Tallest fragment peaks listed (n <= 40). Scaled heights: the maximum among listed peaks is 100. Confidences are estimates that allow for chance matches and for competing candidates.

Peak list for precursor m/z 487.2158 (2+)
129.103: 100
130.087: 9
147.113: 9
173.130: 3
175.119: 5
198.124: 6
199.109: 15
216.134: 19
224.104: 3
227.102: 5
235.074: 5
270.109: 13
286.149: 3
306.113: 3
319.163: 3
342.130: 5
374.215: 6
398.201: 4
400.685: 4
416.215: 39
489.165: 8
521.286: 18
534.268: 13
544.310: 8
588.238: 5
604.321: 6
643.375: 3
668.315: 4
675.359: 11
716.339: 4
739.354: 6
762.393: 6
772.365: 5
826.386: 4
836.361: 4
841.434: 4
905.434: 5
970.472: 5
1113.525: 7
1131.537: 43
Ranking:
  M[Oxidation]SAM[Oxidation]FAQR (0.90)
Modifications: oxidation on M1 and oxidation on M4; Share of listed intensity explained: 18%; Bond coverage: 6 of 7; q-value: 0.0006; Measured neutral mass: 972.417 Da
Peaks accounted for: 175.119 = y1+; 235.074 = b2+; 286.149 = y2-NH3+; 306.113 = b3+; 374.215 = y3+; 521.286 = y4+; 604.321 = y5-CH4SO+; 668.315 = y5+; 675.359 = y6-CH4SO+; 739.354 = y6+; 762.393 = y7-CH4SO+; 826.386 = y7+
Further peaks fit a co-eluting peptide: ISKPEDM[Oxidation]VKPGDK, 3+, precursor 487.25. Ions: 147.113 = y1+; 319.163 = y3+; 416.215 = y4+; 544.310 = y5+; 643.375 = y6+; 905.434 = y8+; 1131.537 = y10+

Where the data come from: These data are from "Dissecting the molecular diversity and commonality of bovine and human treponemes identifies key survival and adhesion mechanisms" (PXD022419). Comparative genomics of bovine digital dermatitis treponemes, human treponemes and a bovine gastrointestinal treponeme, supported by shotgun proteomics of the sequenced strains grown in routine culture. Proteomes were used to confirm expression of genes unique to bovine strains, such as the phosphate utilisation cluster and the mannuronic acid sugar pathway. Conditions of this sample: organism: Treponema pedis; material: cell pellet. Protease for the digest: trypsin. Instrument of acquisition: Q Exactive.